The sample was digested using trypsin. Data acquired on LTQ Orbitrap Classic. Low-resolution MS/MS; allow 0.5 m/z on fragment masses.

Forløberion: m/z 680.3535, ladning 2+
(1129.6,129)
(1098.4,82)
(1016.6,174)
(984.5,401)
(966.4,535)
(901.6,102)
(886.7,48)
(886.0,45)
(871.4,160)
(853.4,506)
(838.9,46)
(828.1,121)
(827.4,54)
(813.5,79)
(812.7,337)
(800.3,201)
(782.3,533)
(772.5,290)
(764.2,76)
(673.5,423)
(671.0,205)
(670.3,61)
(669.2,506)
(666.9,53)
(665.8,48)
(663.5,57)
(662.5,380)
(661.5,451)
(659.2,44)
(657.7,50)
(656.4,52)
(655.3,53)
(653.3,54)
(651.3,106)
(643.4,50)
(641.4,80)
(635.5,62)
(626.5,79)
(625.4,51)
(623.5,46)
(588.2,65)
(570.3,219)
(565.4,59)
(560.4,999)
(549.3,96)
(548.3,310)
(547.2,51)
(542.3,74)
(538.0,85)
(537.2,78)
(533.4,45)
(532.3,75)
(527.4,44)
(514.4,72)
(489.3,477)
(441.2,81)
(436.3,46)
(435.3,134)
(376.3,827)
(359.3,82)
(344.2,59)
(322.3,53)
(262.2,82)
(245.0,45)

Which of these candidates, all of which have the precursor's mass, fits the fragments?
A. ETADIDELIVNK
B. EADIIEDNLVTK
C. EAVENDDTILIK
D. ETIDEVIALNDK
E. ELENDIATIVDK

ETIDEVIALNDK, listed as D.

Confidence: firm, 99%
Peaks accounted for: {"262.2": "y2+", "344.2": "b3+", "359.3": "y3-NH3+", "376.3": "y3+", "441.2": "b4-H2O+", "489.3": "y4+", "542.3": "y5-H2O+", "560.4": "y5+", "565.4": "y10++", "570.3": "b5-H2O+", "588.2": "b5+", "655.3": "y6-H2O+", "673.5": "y6+", "772.5": "y7+", "800.3": "b7+", "871.4": "b8+", "901.6": "y8+", "984.5": "b9+", "1016.6": "y9+", "1129.6": "y10+"}